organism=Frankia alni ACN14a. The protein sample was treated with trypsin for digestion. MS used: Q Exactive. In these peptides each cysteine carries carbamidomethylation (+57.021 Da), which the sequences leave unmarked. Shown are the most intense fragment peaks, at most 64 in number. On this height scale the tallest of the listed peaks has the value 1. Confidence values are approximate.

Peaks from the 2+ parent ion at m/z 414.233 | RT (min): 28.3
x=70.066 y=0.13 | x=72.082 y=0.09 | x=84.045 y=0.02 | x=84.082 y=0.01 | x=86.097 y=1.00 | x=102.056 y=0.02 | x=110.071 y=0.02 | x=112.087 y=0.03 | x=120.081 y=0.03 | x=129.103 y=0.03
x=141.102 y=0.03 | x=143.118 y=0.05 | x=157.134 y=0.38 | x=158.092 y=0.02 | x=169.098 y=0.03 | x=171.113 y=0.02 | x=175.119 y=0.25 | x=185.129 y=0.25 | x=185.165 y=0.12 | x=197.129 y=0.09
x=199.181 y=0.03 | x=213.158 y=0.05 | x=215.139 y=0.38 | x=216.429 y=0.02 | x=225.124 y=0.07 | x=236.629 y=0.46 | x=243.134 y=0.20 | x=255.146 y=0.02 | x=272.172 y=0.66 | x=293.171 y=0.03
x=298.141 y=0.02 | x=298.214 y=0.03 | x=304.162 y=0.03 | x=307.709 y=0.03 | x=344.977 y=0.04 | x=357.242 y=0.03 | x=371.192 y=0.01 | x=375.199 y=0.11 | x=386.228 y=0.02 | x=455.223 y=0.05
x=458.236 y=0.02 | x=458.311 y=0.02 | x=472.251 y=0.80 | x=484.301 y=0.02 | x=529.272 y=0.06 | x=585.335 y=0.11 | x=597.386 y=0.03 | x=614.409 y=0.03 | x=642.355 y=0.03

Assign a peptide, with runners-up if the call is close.
ELLPAER
P(correct): 0.98

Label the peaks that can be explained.
70.07: Imm-P
84.05: Imm-E-H2O
86.10: Imm-L/I
102.06: a1
112.09: Imm-R-NH3
141.10: int. PA-CO
158.09: y1-NH3
169.10: int. PA
175.12: y1
215.14: a2
225.12: b2-H2O
236.63: y4++
243.13: b2
293.17: y5++
298.14: int. PAE
304.16: y2
375.20: y3
455.22: y4-NH3
472.25: y4
585.34: y5
Probably mixed in: ALLAADPR/2 at m/z 413.74, with b2 185.13, y2 272.17, b3 298.21, y4 458.24, y5 529.27, y6 642.36